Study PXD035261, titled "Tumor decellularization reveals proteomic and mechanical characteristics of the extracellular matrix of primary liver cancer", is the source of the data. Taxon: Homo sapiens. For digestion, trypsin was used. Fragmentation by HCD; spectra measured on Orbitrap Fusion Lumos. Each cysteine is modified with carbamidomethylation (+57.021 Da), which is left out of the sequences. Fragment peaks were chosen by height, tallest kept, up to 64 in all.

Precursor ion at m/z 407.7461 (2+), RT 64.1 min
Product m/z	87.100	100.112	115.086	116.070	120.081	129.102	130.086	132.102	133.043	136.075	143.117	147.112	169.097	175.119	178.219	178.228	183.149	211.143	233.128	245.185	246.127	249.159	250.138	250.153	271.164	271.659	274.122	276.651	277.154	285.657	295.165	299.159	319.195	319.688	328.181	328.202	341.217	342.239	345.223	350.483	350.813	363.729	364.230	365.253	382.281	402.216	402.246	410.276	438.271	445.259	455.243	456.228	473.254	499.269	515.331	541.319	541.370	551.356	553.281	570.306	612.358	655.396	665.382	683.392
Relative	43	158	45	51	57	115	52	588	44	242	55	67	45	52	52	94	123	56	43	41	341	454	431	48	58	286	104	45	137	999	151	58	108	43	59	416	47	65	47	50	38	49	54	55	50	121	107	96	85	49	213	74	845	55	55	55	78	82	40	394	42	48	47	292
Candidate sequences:
- CLKAPIL (confidence 95%)
Chemical formula: C37H67N9O9S
Precursor error: -0.7 ppm
Protein: Serine protease 1 (PRSS1, P00760)
Protein's organism: Bos taurus
Termini: one end was not made by the enzyme
Matched peaks: 132.102 is y1 +L | 245.185 is y2 +I | 342.239 is y3 +P | 541.370 is y5 +KA | 274.122 is b2 +CL | 402.216 is b3 +K | 473.254 is b4 +A | 570.306 is b5 +P | 285.657 is b5 2+ | 683.392 is b6 +I | 455.243 is b4-H2O | 456.228 is b4-NH3 | 553.281 is b5-NH3 | 276.651 is b5-H2O 2+ | 665.382 is b6-H2O | 133.043 is a1 | 246.127 is a2 | 445.259 is a4 | 655.396 is a6 | 169.097 is AP internal | 183.149 is PI-CO internal | 211.143 is PI internal | 410.276 is LKAP internal